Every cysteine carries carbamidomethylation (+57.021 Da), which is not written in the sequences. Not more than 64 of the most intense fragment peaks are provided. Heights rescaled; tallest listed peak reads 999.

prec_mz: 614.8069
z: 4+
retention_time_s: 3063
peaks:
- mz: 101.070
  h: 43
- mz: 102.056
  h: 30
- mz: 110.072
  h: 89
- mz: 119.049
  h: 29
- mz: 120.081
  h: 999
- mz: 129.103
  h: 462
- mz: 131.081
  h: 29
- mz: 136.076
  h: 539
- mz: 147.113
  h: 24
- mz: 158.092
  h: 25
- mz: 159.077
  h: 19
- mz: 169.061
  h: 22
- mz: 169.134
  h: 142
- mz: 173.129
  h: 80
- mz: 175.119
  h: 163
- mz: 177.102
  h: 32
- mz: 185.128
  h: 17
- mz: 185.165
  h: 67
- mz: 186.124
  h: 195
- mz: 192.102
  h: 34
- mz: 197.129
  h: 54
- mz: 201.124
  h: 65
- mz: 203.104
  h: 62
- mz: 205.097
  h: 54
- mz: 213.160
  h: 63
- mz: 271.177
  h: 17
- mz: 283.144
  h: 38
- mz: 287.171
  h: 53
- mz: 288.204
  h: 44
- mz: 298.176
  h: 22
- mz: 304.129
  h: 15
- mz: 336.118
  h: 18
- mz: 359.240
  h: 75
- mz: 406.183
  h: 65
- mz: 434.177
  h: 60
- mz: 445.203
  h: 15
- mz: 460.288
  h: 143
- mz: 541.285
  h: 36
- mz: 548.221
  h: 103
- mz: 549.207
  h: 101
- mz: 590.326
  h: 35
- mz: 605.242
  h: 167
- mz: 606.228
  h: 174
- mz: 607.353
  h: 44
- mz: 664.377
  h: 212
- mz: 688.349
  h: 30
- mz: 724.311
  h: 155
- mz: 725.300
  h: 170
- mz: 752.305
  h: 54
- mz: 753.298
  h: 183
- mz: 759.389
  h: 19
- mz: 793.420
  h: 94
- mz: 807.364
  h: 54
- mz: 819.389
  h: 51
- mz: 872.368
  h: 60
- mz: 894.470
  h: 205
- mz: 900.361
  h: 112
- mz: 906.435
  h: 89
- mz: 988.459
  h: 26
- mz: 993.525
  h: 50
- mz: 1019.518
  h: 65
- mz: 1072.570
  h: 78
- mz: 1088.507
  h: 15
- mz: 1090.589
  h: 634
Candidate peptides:
1. QGAGHDGFFYTGKPVTEGFTAIR (confidence 0.90)
Chemical formula: C112H162N30O33; Calculated monoisotopic mass: 2455.1921 Da; Error: +2.6 ppm; Matched intensity: 75%; Bonds covered: 9 of 22; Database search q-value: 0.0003; Protein match: methylaspartate ammonia-lyase (TPE_1176, S6A3L3); Position in protein: 25-47; Measured neutral mass: 2455.198 Da; Residues whose order the peaks leave open: Q1-K13, P14-V15
Peak annotations: 175.119 [y1 +R] | 288.204 [y2 +I] | 359.240 [y3 +A] | 460.288 [y4 +T] | 607.353 [y5 +F] | 664.377 [y6 +G] | 793.420 [y7 +E] | 894.470 [y8 +T] | 1090.589 [y10 +PV] | 271.177 [y2-NH3] | 590.326 [y5-NH3] | 1072.570 [y10-H2O] | 169.061 [b2-NH3] | 434.177 [b5-NH3] | 548.221 [b6-H2O] | 549.207 [b6-NH3] | 605.242 [b7-H2O] | 606.228 [b7-NH3] | 752.305 [b8-H2O] | 753.298 [b8-NH3] | 900.361 [b9-NH3] | 101.070 [a1] | 158.092 [a2] | 131.081 [internal-TG-CO] | 159.077 [internal-TG] | 169.134 [internal-PV-CO] | 173.129 [internal-VT-CO] | 177.102 [internal-GF-CO] | 185.128 [internal-AI] | 186.124 [internal-GK] | 197.129 [internal-PV] | 201.124 [internal-VT] | 205.097 [internal-GF] | 287.171 [internal-TGK] | 298.176 [internal-PVT] | 102.056 [imm. E] | 110.072 [imm. H] | 120.081 [imm. F] | 136.076 [imm. Y]

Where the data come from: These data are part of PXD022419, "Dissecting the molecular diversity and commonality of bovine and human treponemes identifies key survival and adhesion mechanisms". Conditions of this sample: organism: Treponema pedis; material: cell pellet. Enzymatic digestion was performed using trypsin. The experiment used Q Exactive as its mass spectrometer.